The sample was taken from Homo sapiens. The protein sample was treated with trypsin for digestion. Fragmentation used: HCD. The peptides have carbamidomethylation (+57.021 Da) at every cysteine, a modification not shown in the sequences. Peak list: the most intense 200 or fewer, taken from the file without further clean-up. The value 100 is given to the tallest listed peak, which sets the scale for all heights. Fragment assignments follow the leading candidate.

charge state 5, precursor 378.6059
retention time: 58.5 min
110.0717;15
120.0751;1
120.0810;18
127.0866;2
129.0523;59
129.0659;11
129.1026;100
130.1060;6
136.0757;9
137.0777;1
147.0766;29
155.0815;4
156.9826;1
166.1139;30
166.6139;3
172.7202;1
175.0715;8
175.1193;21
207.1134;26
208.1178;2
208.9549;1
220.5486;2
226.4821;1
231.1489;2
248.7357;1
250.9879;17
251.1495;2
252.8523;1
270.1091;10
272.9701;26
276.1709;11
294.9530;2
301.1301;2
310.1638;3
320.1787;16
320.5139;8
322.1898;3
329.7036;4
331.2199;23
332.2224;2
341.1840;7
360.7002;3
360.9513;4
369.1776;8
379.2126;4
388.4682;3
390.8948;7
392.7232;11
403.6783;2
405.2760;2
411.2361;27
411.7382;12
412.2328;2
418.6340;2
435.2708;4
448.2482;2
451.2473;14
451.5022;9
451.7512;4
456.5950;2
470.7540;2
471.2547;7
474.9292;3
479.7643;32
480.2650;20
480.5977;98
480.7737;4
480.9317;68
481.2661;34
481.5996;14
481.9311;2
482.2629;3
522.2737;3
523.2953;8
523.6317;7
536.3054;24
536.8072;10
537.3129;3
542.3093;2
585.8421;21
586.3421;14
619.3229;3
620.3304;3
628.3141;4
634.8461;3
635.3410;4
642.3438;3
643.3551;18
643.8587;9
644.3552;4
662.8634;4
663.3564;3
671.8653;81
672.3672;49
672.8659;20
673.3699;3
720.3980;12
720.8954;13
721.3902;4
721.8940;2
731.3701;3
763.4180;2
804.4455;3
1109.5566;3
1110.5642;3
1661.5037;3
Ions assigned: 480.5977 = y12³⁺, 671.8653 = y11²⁺, 480.9317 = y12³⁺+i, 672.3672 = y11²⁺+i, 481.2661 = y12³⁺+2i, 479.7643 = y7²⁺, 166.1139 = y2²⁺, 147.0766 = a2, 411.2361 = y6²⁺, 536.3054 = y8²⁺, 331.2199 = y2, 175.1193 = y1, 585.8421 = y9²⁺, 480.2650 = y7²⁺+i, 672.8659 = y11²⁺+2i, 643.3551 = y10²⁺, 120.0810 = imm. F, 320.1787 = y7³⁺, 110.0717 = imm. H, 481.5996 = y12³⁺+3i, 586.3421 = y9²⁺+i, 720.8954 = y12²⁺+i, 720.3980 = y12²⁺, 411.7382 = y6²⁺+i, 276.1709 = internal FK, 536.8072 = y8²⁺+i, 270.1091 = internal PGD, 136.0757 = imm. Y, 643.8587 = y10²⁺+i, 320.5139 = y7³⁺+i, 175.0715 = b2, 369.1776 = internal PGDV, 523.2953 = y13³⁺, 471.2547 = y7-NH3²⁺, 523.6317 = y13³⁺+i, 390.8948 = y9³⁺, 329.7036 = y5²⁺, 155.0815 = internal PG, 644.3552 = y10²⁺+2i, 662.8634 = y11-H2O²⁺, 673.3699 = y11²⁺+3i, 619.3229 = internal PGDVIH, 482.2629 = internal PGDVI, 634.8461 = y10-NH3²⁺, 166.6139 = y2²⁺+i, 620.3304 = internal PGDVIH+i, 663.3564 = y11-NH3²⁺, 537.3129 = y8²⁺+2i, 542.3093 = y4-NH3, 251.1495 = internal IH, 332.2224 = y2+i, 448.2482 = y11³⁺, 301.1301 = internal HY, 127.0866 = internal PG-CO, 137.0777 = imm. Y+i
Rank 1: SSFKPGDVIHYVLDRR
Reliability: 99%
Calculated mass: 1887.9955 Da
Precursor error: -1.3 ppm
Bonds covered: 12 of 15
Source protein: CMP-N-acetylneuraminate-poly-alpha-2,8-sialyltransferase (ST8SIA4, Q92187)
Protein's organism: Homo sapiens